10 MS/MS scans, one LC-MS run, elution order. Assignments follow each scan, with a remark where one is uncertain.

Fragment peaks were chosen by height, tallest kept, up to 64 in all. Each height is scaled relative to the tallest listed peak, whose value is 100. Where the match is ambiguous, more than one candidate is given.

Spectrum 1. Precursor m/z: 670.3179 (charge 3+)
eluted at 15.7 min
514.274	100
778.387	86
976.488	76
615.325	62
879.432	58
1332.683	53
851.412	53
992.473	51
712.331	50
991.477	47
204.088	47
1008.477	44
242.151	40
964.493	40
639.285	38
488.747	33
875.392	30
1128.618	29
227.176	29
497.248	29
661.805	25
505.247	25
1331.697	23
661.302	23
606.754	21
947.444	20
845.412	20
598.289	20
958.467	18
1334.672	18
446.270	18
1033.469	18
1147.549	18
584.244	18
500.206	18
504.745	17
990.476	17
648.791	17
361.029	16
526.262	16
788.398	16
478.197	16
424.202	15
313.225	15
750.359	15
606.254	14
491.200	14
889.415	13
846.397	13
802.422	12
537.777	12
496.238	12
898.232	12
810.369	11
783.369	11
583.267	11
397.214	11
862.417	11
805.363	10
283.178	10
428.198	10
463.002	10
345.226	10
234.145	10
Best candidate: NPK[Carbamidomethyl]EADYASPTYTPQNR, less likely, 35%; alternatively [Carbamidomethyl]-NPKEADYASPTYTPQNR, less likely, 30%; alternatively NPKE[Carbamidomethyl]ADYASPTYTPQNR, less likely, 5%
The doubt is over which residue is modified.
Fragment annotation (first sequence):
514.274	100 <y(4)>
778.387	86 <y(6)>
976.488	76 <y(8)>
615.325	62 <y(5)>
879.432	58 <y(7)>
1332.683	53 <?>
851.412	53 <?>
992.473	51 <?>
712.331	50 <b(6)>
991.477	47 <?>
204.088	47 <?>
1008.477	44 <?>
242.151	40 <?>
964.493	40 <?>
639.285	38 <?>
488.747	33 <y(8)^2>
875.392	30 <b(7)>
1128.618	29 <?>
227.176	29 <?>
497.248	29 <y(4)-NH3>
661.805	25 <?>
505.247	25 <?>
1331.697	23 <?>
661.302	23 <?>
606.754	21 <?>
947.444	20 <?>
845.412	20 <?>
598.289	20 <y(5)-NH3>
958.467	18 <y(8)-H2O>
1334.672	18 <?>
446.270	18 <?>
1033.469	18 <b(9)>
1147.549	18 <?>
584.244	18 <?>
500.206	18 <?>
504.745	17 <?>
990.476	17 <?>
648.791	17 <?>
361.029	16 <?>
526.262	16 <b(4)>
788.398	16 <?>
478.197	16 <?>
424.202	15 <?>
313.225	15 <?>
750.359	15 <?>
606.254	14 <?>
491.200	14 <?>
889.415	13 <?>
846.397	13 <?>
802.422	12 <?>
537.777	12 <?>
496.238	12 <?>
898.232	12 <?>
810.369	11 <?>
783.369	11 <?>
583.267	11 <?>
397.214	11 <b(3)>
862.417	11 <y(7)-NH3>
805.363	10 <?>
283.178	10 <?>
428.198	10 <?>
463.002	10 <?>
345.226	10 <?>
234.145	10 <?>

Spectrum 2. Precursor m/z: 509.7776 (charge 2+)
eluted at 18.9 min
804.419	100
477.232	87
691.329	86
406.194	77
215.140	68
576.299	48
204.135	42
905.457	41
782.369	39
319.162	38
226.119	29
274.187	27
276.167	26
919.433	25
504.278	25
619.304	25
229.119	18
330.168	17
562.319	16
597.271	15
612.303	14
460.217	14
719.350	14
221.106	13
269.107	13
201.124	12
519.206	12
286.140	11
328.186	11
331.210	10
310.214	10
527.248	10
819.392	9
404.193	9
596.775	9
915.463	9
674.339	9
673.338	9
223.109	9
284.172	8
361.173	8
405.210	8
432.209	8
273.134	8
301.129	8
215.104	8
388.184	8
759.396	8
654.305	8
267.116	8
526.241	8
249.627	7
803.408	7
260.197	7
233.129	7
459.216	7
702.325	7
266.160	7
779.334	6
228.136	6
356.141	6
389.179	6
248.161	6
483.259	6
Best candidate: ITIDVASDK[Carbamidomethyl], about even, 45%; alternatively ITIDVASD[Carbamidomethyl]K, less likely, 25%
The doubt is over which residue is modified.
Fragment annotation (first sequence):
804.419	100 <y(7)>
477.232	87 <y(4)>
691.329	86 <y(6)>
406.194	77 <y(3)>
215.140	68 <b(2)>
576.299	48 <y(5)>
204.135	42 <y(1)>
905.457	41 <y(8)>
782.369	39 <?>
319.162	38 <y(2)>
226.119	29 <?>
274.187	27 <?>
276.167	26 <?>
919.433	25 <?>
504.278	25 <?>
619.304	25 <?>
229.119	18 <internal ID>
330.168	17 <internal TID>
562.319	16 <?>
597.271	15 <?>
612.303	14 <?>
460.217	14 <?>
719.350	14 <?>
221.106	13 <?>
269.107	13 <?>
201.124	12 <internal ID-CO>
519.206	12 <?>
286.140	11 <internal DVA>
328.186	11 <internal IDV>
331.210	10 <?>
310.214	10 <b(3)-H2O>
527.248	10 <?>
819.392	9 <?>
404.193	9 <?>
596.775	9 <?>
915.463	9 <?>
674.339	9 <?>
673.338	9 <?>
223.109	9 <?>
284.172	8 <?>
361.173	8 <?>
405.210	8 <?>
432.209	8 <?>
273.134	8 <?>
301.129	8 <?>
215.104	8 <internal DV>
388.184	8 <y(3)-H2O>
759.396	8 <?>
654.305	8 <?>
267.116	8 <?>
526.241	8 <?>
249.627	7 <?>
803.408	7 <?>
260.197	7 <?>
233.129	7 <?>
459.216	7 <?>
702.325	7 <?>
266.160	7 <?>
779.334	6 <?>
228.136	6 <?>
356.141	6 <?>
389.179	6 <?>
248.161	6 <?>
483.259	6 <?>

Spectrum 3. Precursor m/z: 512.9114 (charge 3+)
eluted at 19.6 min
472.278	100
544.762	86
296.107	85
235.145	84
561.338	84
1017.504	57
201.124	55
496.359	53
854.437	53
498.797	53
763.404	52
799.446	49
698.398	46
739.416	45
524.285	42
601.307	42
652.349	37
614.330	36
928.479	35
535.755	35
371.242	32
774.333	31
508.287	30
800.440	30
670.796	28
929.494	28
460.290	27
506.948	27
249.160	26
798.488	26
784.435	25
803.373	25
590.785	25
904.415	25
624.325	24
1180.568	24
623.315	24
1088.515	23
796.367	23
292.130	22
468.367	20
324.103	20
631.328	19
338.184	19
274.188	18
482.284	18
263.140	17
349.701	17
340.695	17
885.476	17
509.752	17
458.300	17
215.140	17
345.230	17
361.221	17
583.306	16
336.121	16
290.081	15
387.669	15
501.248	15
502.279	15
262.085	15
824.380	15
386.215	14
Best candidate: N[Deamidated]GYIC[Carbamidomethyl]ETHTVVSR, highly likely, 90%
Fragment annotation:
472.278	100 <?>
544.762	86 <y(9)^2>
296.107	85 <?>
235.145	84 <?>
561.338	84 <y(5)>
1017.504	57 <?>
201.124	55 <?>
496.359	53 <?>
854.437	53 <?>
498.797	53 <?>
763.404	52 <?>
799.446	49 <y(7)>
698.398	46 <y(6)>
739.416	45 <?>
524.285	42 <?>
601.307	42 <y(10)^2>
652.349	37 <?>
614.330	36 <?>
928.479	35 <?>
535.755	35 <y(9)-H2O^2>
371.242	32 <?>
774.333	31 <?>
508.287	30 <?>
800.440	30 <?>
670.796	28 <?>
929.494	28 <?>
460.290	27 <y(4)>
506.948	27 <?>
249.160	26 <?>
798.488	26 <?>
784.435	25 <?>
803.373	25 <?>
590.785	25 <?>
904.415	25 <?>
624.325	24 <?>
1180.568	24 <?>
623.315	24 <?>
1088.515	23 <y(9)>
796.367	23 <?>
292.130	22 <?>
468.367	20 <?>
324.103	20 <?>
631.328	19 <?>
338.184	19 <internal HTV>
274.188	18 <?>
482.284	18 <?>
263.140	17 <?>
349.701	17 <y(6)^2>
340.695	17 <y(6)-H2O^2>
885.476	17 <?>
509.752	17 <?>
458.300	17 <?>
215.140	17 <?>
345.230	17 <?>
361.221	17 <y(3)>
583.306	16 <?>
336.121	16 <b(3)>
290.081	15 <?>
387.669	15 <?>
501.248	15 <?>
502.279	15 <?>
262.085	15 <?>
824.380	15 <?>
386.215	14 <?>

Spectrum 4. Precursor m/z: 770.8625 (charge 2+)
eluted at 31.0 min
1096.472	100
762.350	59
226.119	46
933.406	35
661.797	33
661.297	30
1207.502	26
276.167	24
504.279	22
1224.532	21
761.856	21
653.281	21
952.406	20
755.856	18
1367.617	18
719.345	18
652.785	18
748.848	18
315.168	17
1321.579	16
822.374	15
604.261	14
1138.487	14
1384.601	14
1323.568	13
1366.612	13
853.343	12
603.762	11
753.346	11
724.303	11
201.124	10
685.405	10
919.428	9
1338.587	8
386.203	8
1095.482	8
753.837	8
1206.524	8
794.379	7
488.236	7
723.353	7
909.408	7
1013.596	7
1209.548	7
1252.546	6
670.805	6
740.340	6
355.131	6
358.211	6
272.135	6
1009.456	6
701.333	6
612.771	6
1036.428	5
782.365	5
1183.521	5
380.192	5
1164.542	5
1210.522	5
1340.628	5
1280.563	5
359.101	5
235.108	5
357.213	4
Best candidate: SINAWVESQTNNR + a sodium ion in place of a proton (+21.982 Da) (site open), highly likely, 90%
Fragment annotation:
1096.472	100 <?>
762.350	59 <p-NH3^2>
226.119	46 <?>
933.406	35 <?>
661.797	33 <y(11)-H2O^2>
661.297	30 <?>
1207.502	26 <?>
276.167	24 <?>
504.279	22 <?>
1224.532	21 <?>
761.856	21 <p-H2O^2>
653.281	21 <?>
952.406	20 <y(8)-NH3>
755.856	18 <?>
1367.617	18 <b(12)+i>
719.345	18 <y(6)>
652.785	18 <?>
748.848	18 <?>
315.168	17 <b(3)>
1321.579	16 <?>
822.374	15 <b(7)>
604.261	14 <?>
1138.487	14 <y(9)-NH3>
1384.601	14 <?>
1323.568	13 <y(11)-NH3>
1366.612	13 <b(12)>
853.343	12 <y(7)-NH3>
603.762	11 <?>
753.346	11 <?>
724.303	11 <?>
201.124	10 <b(2)>
685.405	10 <?>
919.428	9 <?>
1338.587	8 <?>
386.203	8 <b(4)>
1095.482	8 <?>
753.837	8 <?>
1206.524	8 <?>
794.379	7 <a(7)>
488.236	7 <?>
723.353	7 <?>
909.408	7 <b(8)>
1013.596	7 <?>
1209.548	7 <y(10)-NH3>
1252.546	6 <b(11)>
670.805	6 <y(11)^2>
740.340	6 <?>
355.131	6 <?>
358.211	6 <a(4)>
272.135	6 <y(2)-NH3>
1009.456	6 <?>
701.333	6 <y(6)-H2O>
612.771	6 <?>
1036.428	5 <?>
782.365	5 <?>
1183.521	5 <?>
380.192	5 <?>
1164.542	5 <?>
1210.522	5 <?>
1340.628	5 <?>
1280.563	5 <?>
359.101	5 <?>
235.108	5 <?>
357.213	4 <?>

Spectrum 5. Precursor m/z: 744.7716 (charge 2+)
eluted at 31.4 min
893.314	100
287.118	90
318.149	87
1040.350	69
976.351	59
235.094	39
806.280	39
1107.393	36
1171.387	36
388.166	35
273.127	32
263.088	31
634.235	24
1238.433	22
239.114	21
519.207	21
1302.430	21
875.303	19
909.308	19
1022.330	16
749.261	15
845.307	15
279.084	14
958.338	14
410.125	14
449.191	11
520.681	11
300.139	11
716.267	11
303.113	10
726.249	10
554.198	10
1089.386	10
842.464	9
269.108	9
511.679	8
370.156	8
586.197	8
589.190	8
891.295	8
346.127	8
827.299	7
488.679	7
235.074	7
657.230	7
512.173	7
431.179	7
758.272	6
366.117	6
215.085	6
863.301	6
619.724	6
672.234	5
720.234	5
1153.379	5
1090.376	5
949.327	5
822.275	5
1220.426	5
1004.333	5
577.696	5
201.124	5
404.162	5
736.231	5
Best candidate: SVMMM[Oxidation]SGDDMTHM, almost certain, 99%
Fragment annotation:
893.314	100 <y(8)>
287.118	90 <y(2)>
318.149	87 <b(3)>
1040.350	69 <y(9)>
976.351	59 <y(9)-CH4SO>
235.094	39 <internal MM-CO>
806.280	39 <y(7)>
1107.393	36 <y(10)-CH4SO>
1171.387	36 <y(10)>
388.166	35 <y(3)>
273.127	32 <?>
263.088	31 <internal MM>
634.235	24 <y(5)>
1238.433	22 <y(11)-CH4SO>
239.114	21 <internal TH>
519.207	21 <y(4)>
1302.430	21 <y(11)>
875.303	19 <y(8)-H2O>
909.308	19 <?>
1022.330	16 <y(9)-H2O>
749.261	15 <y(6)>
845.307	15 <?>
279.084	14 <internal MM[Oxidation]>
958.338	14 <?>
410.125	14 <internal MMM[Oxidation]>
449.191	11 <b(4)>
520.681	11 <y(9)^2>
300.139	11 <b(3)-H2O>
716.267	11 <?>
303.113	10 <?>
726.249	10 <?>
554.198	10 <y(10)-CH4SO^2>
1089.386	10 <?>
842.464	9 <?>
269.108	9 <y(2)-H2O>
511.679	8 <y(9)-H2O^2>
370.156	8 <y(3)-H2O>
586.197	8 <y(10)^2>
589.190	8 <?>
891.295	8 <?>
346.127	8 <?>
827.299	7 <?>
488.679	7 <y(9)-CH4SO^2>
235.074	7 <internal M[Oxidation]S>
657.230	7 <?>
512.173	7 <?>
431.179	7 <b(4)-H2O>
758.272	6 <?>
366.117	6 <internal MM[Oxidation]S>
215.085	6 <?>
863.301	6 <?>
619.724	6 <?>
672.234	5 <?>
720.234	5 <?>
1153.379	5 <y(10)-H2O>
1090.376	5 <?>
949.327	5 <?>
822.275	5 <?>
1220.426	5 <?>
1004.333	5 <?>
577.696	5 <?>
201.124	5 <?>
404.162	5 <?>
736.231	5 <?>

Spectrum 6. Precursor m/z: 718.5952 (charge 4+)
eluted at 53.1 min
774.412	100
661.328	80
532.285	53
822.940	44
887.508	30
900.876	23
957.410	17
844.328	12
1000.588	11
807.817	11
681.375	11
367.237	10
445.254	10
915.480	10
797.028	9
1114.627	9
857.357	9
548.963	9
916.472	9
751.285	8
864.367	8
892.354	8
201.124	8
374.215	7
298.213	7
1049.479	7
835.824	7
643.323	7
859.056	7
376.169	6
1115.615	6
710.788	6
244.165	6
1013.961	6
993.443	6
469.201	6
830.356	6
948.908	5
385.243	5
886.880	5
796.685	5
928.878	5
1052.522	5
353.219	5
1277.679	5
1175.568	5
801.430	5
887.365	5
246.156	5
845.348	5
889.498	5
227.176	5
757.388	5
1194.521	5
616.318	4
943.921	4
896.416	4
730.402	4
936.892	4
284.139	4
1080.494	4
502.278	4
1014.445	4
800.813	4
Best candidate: ALLSVGGDADNDDANKYNLLLESAQAR plus a potassium ion in place of a proton (+37.956 Da), site not determined, highly likely, 90%
Fragment annotation:
774.412	100 <y(7)>
661.328	80 <y(6)>
532.285	53 <y(5)>
822.940	44 <?>
887.508	30 <y(8)>
900.876	23 <?>
957.410	17 <?>
844.328	12 <?>
1000.588	11 <y(9)>
807.817	11 <?>
681.375	11 <?>
367.237	10 <b(4)-H2O>
445.254	10 <y(4)>
915.480	10 <?>
797.028	9 <?>
1114.627	9 <y(10)>
857.357	9 <?>
548.963	9 <?>
916.472	9 <?>
751.285	8 <?>
864.367	8 <?>
892.354	8 <?>
201.124	8 <internal LS>
374.215	7 <y(3)>
298.213	7 <b(3)>
1049.479	7 <b(20)^2>
835.824	7 <?>
643.323	7 <y(6)-H2O>
859.056	7 <?>
376.169	6 <?>
1115.615	6 <?>
710.788	6 <?>
244.165	6 <?>
1013.961	6 <?>
993.443	6 <?>
469.201	6 <?>
830.356	6 <?>
948.908	5 <?>
385.243	5 <b(4)>
886.880	5 <?>
796.685	5 <y(22)^3>
928.878	5 <?>
1052.522	5 <?>
353.219	5 <?>
1277.679	5 <y(11)>
1175.568	5 <?>
801.430	5 <?>
887.365	5 <?>
246.156	5 <y(2)>
845.348	5 <?>
889.498	5 <?>
227.176	5 <internal LL>
757.388	5 <y(7)-NH3>
1194.521	5 <y(22)^2>
616.318	4 <?>
943.921	4 <?>
896.416	4 <y(25)^3>
730.402	4 <?>
936.892	4 <?>
284.139	4 <?>
1080.494	4 <?>
502.278	4 <?>
1014.445	4 <?>
800.813	4 <?>

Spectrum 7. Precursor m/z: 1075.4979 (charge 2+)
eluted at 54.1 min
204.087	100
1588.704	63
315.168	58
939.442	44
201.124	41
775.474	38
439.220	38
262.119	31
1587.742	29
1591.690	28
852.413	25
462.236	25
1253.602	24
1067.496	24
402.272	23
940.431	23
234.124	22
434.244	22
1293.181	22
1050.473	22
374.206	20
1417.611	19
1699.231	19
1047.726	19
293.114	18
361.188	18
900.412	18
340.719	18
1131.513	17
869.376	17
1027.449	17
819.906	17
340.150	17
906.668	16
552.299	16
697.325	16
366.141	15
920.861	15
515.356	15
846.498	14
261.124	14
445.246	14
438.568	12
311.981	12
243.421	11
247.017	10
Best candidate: SINFVGN[Deamidated]YWQSNADLYEK as its M+1 isotope, highly likely, 90%
Fragment annotation:
204.087	100 <?>
1588.704	63 <y(13)>
315.168	58 <b(3)>
939.442	44 <y(8)>
201.124	41 <b(2)>
775.474	38 <?>
439.220	38 <y(3)>
262.119	31 <?>
1587.742	29 <?>
1591.690	28 <?>
852.413	25 <y(7)>
462.236	25 <b(4)>
1253.602	24 <?>
1067.496	24 <y(9)>
402.272	23 <?>
940.431	23 <?>
234.124	22 <?>
434.244	22 <a(4)>
1293.181	22 <?>
1050.473	22 <y(9)-NH3>
374.206	20 <?>
1417.611	19 <?>
1699.231	19 <?>
1047.726	19 <?>
293.114	18 <?>
361.188	18 <internal NFV>
900.412	18 <?>
340.719	18 <?>
1131.513	17 <?>
869.376	17 <?>
1027.449	17 <?>
819.906	17 <?>
340.150	17 <?>
906.668	16 <?>
552.299	16 <y(4)>
697.325	16 <?>
366.141	15 <?>
920.861	15 <?>
515.356	15 <?>
846.498	14 <?>
261.124	14 <?>
445.246	14 <?>
438.568	12 <?>
311.981	12 <?>
243.421	11 <?>
247.017	10 <?>

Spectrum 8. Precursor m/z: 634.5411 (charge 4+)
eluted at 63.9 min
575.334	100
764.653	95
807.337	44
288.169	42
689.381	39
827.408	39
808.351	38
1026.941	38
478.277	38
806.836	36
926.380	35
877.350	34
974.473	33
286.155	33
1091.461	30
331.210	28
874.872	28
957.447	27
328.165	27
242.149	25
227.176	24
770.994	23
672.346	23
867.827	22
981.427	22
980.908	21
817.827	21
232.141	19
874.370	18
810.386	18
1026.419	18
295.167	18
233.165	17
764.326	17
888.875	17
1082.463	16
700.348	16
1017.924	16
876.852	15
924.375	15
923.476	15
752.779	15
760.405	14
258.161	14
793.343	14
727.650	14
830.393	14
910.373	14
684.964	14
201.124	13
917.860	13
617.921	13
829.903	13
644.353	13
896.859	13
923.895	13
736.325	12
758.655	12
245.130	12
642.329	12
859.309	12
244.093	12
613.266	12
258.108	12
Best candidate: ILQESIVEEC[Carbamidomethyl]VC[Carbamidomethyl]NYANPFVGR with a calcium ion in place of two protons (+37.947 Da); the site is not settled, highly likely, 90%
Fragment annotation:
575.334	100 <y(5)>
764.653	95 <?>
807.337	44 <?>
288.169	42 <y(5)^2>
689.381	39 <y(6)>
827.408	39 <?>
808.351	38 <?>
1026.941	38 <?>
478.277	38 <y(4)>
806.836	36 <?>
926.380	35 <y(15)^2>
877.350	34 <?>
974.473	33 <?>
286.155	33 <?>
1091.461	30 <?>
331.210	28 <y(3)>
874.872	28 <?>
957.447	27 <?>
328.165	27 <?>
242.149	25 <?>
227.176	24 <b(2)>
770.994	23 <?>
672.346	23 <y(6)-NH3>
867.827	22 <y(14)-H2O^2>
981.427	22 <?>
980.908	21 <?>
817.827	21 <?>
232.141	19 <y(2)>
874.370	18 <?>
810.386	18 <?>
1026.419	18 <y(17)^2>
295.167	18 <?>
233.165	17 <?>
764.326	17 <?>
888.875	17 <?>
1082.463	16 <y(18)-NH3^2>
700.348	16 <?>
1017.924	16 <y(17)-NH3^2>
876.852	15 <y(14)^2>
924.375	15 <?>
923.476	15 <y(8)>
752.779	15 <?>
760.405	14 <y(7)>
258.161	14 <?>
793.343	14 <y(13)^2>
727.650	14 <?>
830.393	14 <?>
910.373	14 <?>
684.964	14 <?>
201.124	13 <?>
917.860	13 <y(15)-NH3^2>
617.921	13 <?>
829.903	13 <?>
644.353	13 <?>
896.859	13 <?>
923.895	13 <?>
736.325	12 <?>
758.655	12 <?>
245.130	12 <?>
642.329	12 <?>
859.309	12 <?>
244.093	12 <?>
613.266	12 <?>
258.108	12 <?>

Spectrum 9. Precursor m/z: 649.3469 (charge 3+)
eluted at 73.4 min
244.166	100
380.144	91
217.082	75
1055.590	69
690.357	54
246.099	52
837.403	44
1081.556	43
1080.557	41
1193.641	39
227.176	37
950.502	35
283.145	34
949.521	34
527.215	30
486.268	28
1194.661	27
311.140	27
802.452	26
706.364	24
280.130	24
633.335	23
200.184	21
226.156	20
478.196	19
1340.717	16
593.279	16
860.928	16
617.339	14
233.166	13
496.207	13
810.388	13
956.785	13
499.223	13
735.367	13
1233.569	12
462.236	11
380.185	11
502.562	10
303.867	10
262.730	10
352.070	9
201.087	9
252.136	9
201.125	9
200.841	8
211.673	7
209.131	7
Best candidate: LISEYFIMFK[Carbamidomethyl]EMLPK, more likely than not, 70%
Fragment annotation:
244.166	100 <y(2)>
380.144	91 <internal SEY>
217.082	75 <?>
1055.590	69 <?>
690.357	54 <?>
246.099	52 <?>
837.403	44 <?>
1081.556	43 <y(8)+i>
1080.557	41 <y(8)>
1193.641	39 <y(9)>
227.176	37 <b(2)>
950.502	35 <?>
283.145	34 <?>
949.521	34 <y(7)>
527.215	30 <internal SEYF>
486.268	28 <?>
1194.661	27 <?>
311.140	27 <?>
802.452	26 <y(6)>
706.364	24 <?>
280.130	24 <?>
633.335	23 <?>
200.184	21 <?>
226.156	20 <y(2)-H2O>
478.196	19 <?>
1340.717	16 <y(10)>
593.279	16 <internal MFK[Carbamidomethyl]E>
860.928	16 <?>
617.339	14 <y(5)>
233.166	13 <?>
496.207	13 <?>
810.388	13 <?>
956.785	13 <?>
499.223	13 <?>
735.367	13 <b(6)-H2O>
1233.569	12 <?>
462.236	11 <internal FK[Carbamidomethyl]E>
380.185	11 <?>
502.562	10 <?>
303.867	10 <?>
262.730	10 <?>
352.070	9 <?>
201.087	9 <?>
252.136	9 <?>
201.125	9 <?>
200.841	8 <?>
211.673	7 <?>
209.131	7 <?>

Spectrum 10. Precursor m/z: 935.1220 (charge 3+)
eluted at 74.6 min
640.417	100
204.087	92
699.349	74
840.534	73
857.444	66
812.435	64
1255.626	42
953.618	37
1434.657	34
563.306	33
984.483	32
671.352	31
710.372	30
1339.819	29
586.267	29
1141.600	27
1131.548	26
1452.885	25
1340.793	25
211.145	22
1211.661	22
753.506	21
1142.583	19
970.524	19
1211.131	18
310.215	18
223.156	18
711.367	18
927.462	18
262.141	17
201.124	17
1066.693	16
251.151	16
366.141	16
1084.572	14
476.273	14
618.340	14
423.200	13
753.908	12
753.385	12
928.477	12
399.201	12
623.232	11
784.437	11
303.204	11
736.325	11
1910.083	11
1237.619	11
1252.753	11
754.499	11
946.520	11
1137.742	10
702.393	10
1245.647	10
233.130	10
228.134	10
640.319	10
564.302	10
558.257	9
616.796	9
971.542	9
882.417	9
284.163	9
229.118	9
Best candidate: HIGDYIIN[Deamidated]GFTSDINGNIFFSTLDK as its M+1 isotope, more likely than not, 65%; alternatively HIGDYIIN[Deamidated]GFTSDIN[Deamidated]GNIFFSTLDK, less likely, 25%
The 1 Da shift has two readings: isotope or deamidation.
Fragment annotation (first sequence):
640.417	100 <?>
204.087	92 <?>
699.349	74 <b(6)>
840.534	73 <?>
857.444	66 <y(7)>
812.435	64 <b(7)>
1255.626	42 <y(11)>
953.618	37 <?>
1434.657	34 <b(13)>
563.306	33 <y(5)>
984.483	32 <b(9)>
671.352	31 <a(6)>
710.372	30 <y(6)>
1339.819	29 <?>
586.267	29 <b(5)>
1141.600	27 <y(10)>
1131.548	26 <b(10)>
1452.885	25 <?>
1340.793	25 <?>
211.145	22 <?>
1211.661	22 <?>
753.506	21 <?>
1142.583	19 <?>
970.524	19 <y(8)>
1211.131	18 <?>
310.215	18 <?>
223.156	18 <a(2)>
711.367	18 <?>
927.462	18 <b(8)>
262.141	17 <y(2)>
201.124	17 <internal IN[Deamidated]-CO>
1066.693	16 <?>
251.151	16 <b(2)>
366.141	16 <?>
1084.572	14 <y(9)>
476.273	14 <y(4)>
618.340	14 <?>
423.200	13 <b(4)>
753.908	12 <?>
753.385	12 <?>
928.477	12 <?>
399.201	12 <internal INGN>
623.232	11 <?>
784.437	11 <a(7)>
303.204	11 <?>
736.325	11 <?>
1910.083	11 <?>
1237.619	11 <y(11)-H2O>
1252.753	11 <?>
754.499	11 <?>
946.520	11 <?>
1137.742	10 <?>
702.393	10 <?>
1245.647	10 <?>
233.130	10 <?>
228.134	10 <internal IN>
640.319	10 <?>
564.302	10 <?>
558.257	9 <?>
616.796	9 <b(11)^2>
971.542	9 <?>
882.417	9 <?>
284.163	9 <?>
229.118	9 <internal IN[Deamidated]>

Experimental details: Taxonomy: Galleria mellonella. Enzyme: trypsin. The instrument was Q Exactive HF.